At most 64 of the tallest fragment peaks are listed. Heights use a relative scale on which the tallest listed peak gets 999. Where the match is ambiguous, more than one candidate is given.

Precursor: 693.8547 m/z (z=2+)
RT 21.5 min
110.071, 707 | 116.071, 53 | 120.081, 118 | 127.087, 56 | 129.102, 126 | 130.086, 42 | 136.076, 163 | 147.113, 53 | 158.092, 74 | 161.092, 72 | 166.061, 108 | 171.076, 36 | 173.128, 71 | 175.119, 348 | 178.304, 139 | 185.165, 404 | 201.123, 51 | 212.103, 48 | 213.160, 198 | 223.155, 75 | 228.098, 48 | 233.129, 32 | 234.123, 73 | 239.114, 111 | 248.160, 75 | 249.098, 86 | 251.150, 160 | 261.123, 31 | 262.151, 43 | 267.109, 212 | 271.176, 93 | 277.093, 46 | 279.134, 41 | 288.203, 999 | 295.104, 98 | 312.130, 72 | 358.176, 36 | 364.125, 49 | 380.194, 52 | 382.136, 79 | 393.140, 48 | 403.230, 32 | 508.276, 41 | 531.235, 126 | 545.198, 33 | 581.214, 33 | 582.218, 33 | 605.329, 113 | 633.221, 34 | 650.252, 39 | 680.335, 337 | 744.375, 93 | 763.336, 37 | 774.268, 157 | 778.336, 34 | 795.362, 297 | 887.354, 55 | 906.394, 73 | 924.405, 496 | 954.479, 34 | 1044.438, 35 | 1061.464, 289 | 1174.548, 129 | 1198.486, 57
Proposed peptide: VIIHEDYNDLR
ID confidence: firm, 99%
Modifications: none
Chemical formula: C61H95N17O20
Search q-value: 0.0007
Neutral mass: 1385.695 Da
Order not fixed by the main ion series: V1-I2, Y7-N8
Matched peaks:
110.071, 707 <imm(H)> | 116.071, 53 <n/a> | 120.081, 118 <n/a> | 127.087, 56 <n/a> | 129.102, 126 <n/a> | 130.086, 42 <n/a> | 136.076, 163 <imm(Y)> | 147.113, 53 <n/a> | 158.092, 74 <y(1)-NH3> | 161.092, 72 <n/a> | 166.061, 108 <n/a> | 171.076, 36 <n/a> | 173.128, 71 <n/a> | 175.119, 348 <y(1)> | 178.304, 139 <n/a> | 185.165, 404 <a(2)> | 201.123, 51 <n/a> | 212.103, 48 <n/a> | 213.160, 198 <b(2)> | 223.155, 75 <internal-IH-CO> | 228.098, 48 <n/a> | 233.129, 32 <n/a> | 234.123, 73 <n/a> | 239.114, 111 <internal-HE-CO> | 248.160, 75 <n/a> | 249.098, 86 <internal-HE-H2O> | 251.150, 160 <internal-IH> | 261.123, 31 <n/a> | 262.151, 43 <n/a> | 267.109, 212 <internal-HE> | 271.176, 93 <y(2)-NH3> | 277.093, 46 <n/a> | 279.134, 41 <n/a> | 288.203, 999 <y(2)> | 295.104, 98 <n/a> | 312.130, 72 <n/a> | 358.176, 36 <n/a> | 364.125, 49 <internal-HED-H2O> | 380.194, 52 <internal-IHE> | 382.136, 79 <internal-HED> | 393.140, 48 <internal-DYN> | 403.230, 32 <y(3)> | 508.276, 41 <n/a> | 531.235, 126 <y(8)^2+> | 545.198, 33 <internal-HEDY> | 581.214, 33 <n/a> | 582.218, 33 <n/a> | 605.329, 113 <n/a> | 633.221, 34 <n/a> | 650.252, 39 <n/a> | 680.335, 337 <y(5)> | 744.375, 93 <n/a> | 763.336, 37 <n/a> | 774.268, 157 <n/a> | 778.336, 34 <y(6)-NH3> | 795.362, 297 <y(6)> | 887.354, 55 <n/a> | 906.394, 73 <y(7)-H2O> | 924.405, 496 <y(7)> | 954.479, 34 <n/a> | 1044.438, 35 <y(8)-NH3> | 1061.464, 289 <y(8)> | 1174.548, 129 <y(9)> | 1198.486, 57 <n/a>

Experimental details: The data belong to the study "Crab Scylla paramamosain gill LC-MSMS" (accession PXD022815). This sample is of Scylla paramamosain origin. Protein cleavage by trypsin. The instrument was Orbitrap Fusion Lumos, and the fragmentation method was HCD.